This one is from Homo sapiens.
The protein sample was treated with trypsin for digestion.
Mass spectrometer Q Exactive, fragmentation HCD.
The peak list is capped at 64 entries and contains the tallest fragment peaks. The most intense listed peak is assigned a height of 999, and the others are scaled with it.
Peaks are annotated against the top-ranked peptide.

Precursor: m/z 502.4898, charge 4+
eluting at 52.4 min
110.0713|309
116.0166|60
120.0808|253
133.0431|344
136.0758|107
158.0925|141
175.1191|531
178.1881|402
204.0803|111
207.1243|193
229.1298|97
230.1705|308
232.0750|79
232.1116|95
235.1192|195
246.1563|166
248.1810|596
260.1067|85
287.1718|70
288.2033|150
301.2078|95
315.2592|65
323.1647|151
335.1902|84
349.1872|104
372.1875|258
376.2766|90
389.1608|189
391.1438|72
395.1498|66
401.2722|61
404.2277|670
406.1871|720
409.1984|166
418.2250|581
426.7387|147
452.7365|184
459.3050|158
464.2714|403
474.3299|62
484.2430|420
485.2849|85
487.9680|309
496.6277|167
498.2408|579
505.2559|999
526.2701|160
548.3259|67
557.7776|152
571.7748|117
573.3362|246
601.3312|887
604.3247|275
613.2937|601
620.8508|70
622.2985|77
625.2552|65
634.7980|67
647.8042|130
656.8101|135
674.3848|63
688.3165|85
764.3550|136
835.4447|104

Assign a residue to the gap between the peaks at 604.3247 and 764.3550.
Between the peaks lies a gap of 160.0303, matching cysteine (C) with carbamidomethylation, for which the residue mass is 160.0306.

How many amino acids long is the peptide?
It contains 14 residues.

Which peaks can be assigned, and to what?
imm. H (110.0713), imm. F (120.0808), imm. C(cam) (133.0431), imm. Y (136.0758), y_1-17 (158.0925), y_1 (175.1191), internal-C[+57.0215]A-28 (204.0803), internal-HP-28 (207.1243), y_2-17 (229.1298), cleaved tag (230.1705), internal-C[+57.0215]A (232.0750), internal-C[+57.0215]V-28 (232.1116), internal-HP (235.1192), y_2 (246.1563), internal-C[+57.0215]V (260.1067), b_1 (301.2078), y_3-17 (389.1608), internal-PHC[+57.0215] (395.1498), y_3 (406.1871), b_5^2 (418.2250), b_2 (464.2714), b_6^2 (498.2408), y_4 (505.2559), b_7^2 (571.7748), a_3 (573.3362), b_3 (601.3312), y_5 (604.3247), b_8-18^2 (613.2937), b_8^2 (622.2985), y_6 (764.3550), b_5 (835.4447)

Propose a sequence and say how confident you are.
[+229.1629]-AYHPHC[+57.0215]FTC[+57.0215]VVC[+57.0215]AR
P(correct): 99%

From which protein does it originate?
Zyxin (ZYX, Q15942), residues 462 to 475.

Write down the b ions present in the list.
b1, b2, b3, b5, b6, b7 and b8.

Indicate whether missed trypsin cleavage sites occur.
No, none.